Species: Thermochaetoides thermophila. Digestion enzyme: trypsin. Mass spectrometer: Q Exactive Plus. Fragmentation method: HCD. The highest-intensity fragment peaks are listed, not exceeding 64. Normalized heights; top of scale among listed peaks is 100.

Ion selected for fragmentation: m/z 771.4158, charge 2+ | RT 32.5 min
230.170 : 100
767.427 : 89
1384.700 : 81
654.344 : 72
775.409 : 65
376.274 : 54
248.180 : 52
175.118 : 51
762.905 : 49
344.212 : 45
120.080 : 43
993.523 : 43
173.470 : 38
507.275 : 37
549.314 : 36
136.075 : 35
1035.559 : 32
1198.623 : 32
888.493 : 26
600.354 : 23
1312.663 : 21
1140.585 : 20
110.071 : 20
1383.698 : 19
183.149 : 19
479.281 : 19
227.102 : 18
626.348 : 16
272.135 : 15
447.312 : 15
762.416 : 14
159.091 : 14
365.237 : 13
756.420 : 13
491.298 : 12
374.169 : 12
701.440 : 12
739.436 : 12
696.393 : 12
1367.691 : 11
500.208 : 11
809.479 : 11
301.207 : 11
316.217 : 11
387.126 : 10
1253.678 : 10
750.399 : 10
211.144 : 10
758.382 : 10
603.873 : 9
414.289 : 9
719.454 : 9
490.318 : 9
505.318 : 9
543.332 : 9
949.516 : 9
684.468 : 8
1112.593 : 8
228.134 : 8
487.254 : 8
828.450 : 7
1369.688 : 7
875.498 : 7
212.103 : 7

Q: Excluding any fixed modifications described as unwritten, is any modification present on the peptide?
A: Yes, the peptide has a TMT 6/10/11-plex tag on the N-terminus.

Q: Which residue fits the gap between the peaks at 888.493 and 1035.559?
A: Between the peaks lies a gap of 147.066, matching phenylalanine (F), for which the residue mass is 147.068.

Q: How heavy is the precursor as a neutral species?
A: The calculation (m/z − 1.00728) × 2 returns 1540.817 Da.

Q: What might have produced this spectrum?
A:
  (tmt)-NYFLPEFLNR, 0.99

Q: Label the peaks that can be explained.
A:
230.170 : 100 whole tag
767.427 : 89 b4
1384.700 : 81 ?
654.344 : 72 b3
775.409 : 65 y6
376.274 : 54 ?
248.180 : 52 ?
175.118 : 51 y1
762.905 : 49 precursor-NH3++
344.212 : 45 b1
120.080 : 43 immonium F
993.523 : 43 b6
173.470 : 38 ?
507.275 : 37 b2
549.314 : 36 y4
136.075 : 35 immonium Y
1035.559 : 32 y8
1198.623 : 32 y9
888.493 : 26 y7
600.354 : 23 ?
1312.663 : 21 ?
1140.585 : 20 b7
110.071 : 20 ?
1383.698 : 19 ?
183.149 : 19 int. LP-CO
479.281 : 19 a2
227.102 : 18 int. PE
626.348 : 16 a3
272.135 : 15 y2-NH3
447.312 : 15 ?
762.416 : 14 precursor-H2O++
159.091 : 14 ?
365.237 : 13 ?
756.420 : 13 ?
491.298 : 12 ?
374.169 : 12 int. PEF
701.440 : 12 ?
739.436 : 12 a4
696.393 : 12 ?
1367.691 : 11 ?
500.208 : 11 ?
809.479 : 11 ?
301.207 : 11 ?
316.217 : 11 a1
387.126 : 10 ?
1253.678 : 10 b8
750.399 : 10 b4-NH3
211.144 : 10 int. LP
758.382 : 10 y6-NH3
603.873 : 9 ?
414.289 : 9 ?
719.454 : 9 ?
490.318 : 9 ?
505.318 : 9 ?
543.332 : 9 ?
949.516 : 9 ?
684.468 : 8 ?
1112.593 : 8 a7
228.134 : 8 int. LN
487.254 : 8 int. FLPE
828.450 : 7 ?
1369.688 : 7 ?
875.498 : 7 ?
212.103 : 7 ?

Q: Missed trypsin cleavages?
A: Missed sites: 0.

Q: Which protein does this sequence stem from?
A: Putative heat shock protein (CTHT_0022720, G0S4G4, Chaetomium thermophilum), residues 779 to 788.